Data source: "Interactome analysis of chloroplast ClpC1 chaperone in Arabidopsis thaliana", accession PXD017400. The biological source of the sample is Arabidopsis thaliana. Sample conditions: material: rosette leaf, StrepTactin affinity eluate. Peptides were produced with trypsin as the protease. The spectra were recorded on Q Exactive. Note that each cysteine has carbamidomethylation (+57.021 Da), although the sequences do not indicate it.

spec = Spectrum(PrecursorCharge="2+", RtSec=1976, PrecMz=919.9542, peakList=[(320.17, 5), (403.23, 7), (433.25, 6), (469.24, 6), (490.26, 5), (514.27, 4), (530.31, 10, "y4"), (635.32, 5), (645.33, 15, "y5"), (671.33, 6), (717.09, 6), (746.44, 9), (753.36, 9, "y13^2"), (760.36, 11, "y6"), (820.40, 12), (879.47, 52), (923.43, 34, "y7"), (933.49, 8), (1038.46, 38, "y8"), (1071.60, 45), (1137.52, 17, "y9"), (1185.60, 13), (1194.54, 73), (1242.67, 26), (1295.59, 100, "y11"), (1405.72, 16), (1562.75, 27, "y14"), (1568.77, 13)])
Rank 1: IYGPITGVDYN[+0.9840]DNQLR
Assignment confidence: 0.98
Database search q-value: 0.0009